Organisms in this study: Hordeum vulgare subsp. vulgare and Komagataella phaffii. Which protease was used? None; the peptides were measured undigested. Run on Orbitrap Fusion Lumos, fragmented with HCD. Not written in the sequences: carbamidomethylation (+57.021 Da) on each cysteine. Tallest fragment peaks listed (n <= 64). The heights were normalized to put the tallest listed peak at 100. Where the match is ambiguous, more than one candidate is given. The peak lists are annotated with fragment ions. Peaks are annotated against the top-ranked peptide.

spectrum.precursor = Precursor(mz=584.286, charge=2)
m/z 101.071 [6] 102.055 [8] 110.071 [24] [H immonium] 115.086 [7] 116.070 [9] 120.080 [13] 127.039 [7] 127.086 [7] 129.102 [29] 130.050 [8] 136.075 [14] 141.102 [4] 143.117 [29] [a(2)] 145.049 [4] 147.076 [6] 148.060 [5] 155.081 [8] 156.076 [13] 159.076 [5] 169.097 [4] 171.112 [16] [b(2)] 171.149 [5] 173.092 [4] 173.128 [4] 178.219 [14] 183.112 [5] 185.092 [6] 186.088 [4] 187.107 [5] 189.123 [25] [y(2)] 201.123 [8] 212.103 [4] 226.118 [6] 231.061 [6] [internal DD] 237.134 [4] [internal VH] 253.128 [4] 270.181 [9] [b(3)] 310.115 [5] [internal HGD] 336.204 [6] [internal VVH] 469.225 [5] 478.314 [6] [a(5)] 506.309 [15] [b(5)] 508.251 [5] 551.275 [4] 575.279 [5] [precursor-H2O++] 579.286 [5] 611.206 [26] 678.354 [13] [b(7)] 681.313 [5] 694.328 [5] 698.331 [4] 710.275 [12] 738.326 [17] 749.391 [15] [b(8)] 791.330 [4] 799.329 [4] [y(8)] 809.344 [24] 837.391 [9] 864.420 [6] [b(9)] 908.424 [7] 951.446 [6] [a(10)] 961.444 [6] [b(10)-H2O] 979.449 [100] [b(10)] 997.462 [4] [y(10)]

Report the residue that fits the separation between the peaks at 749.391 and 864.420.
It works out to 115.029, which fits aspartate (D) (residue mass 115.027).

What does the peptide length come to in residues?
Length: 12 residues.

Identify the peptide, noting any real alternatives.
1. AVVVHGDADDLG (confident, 99%)

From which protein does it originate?
Superoxide dismutase [Cu-Zn] (LOC123424819, F2DHH7, Hordeum vulgare), residues 115 to 126.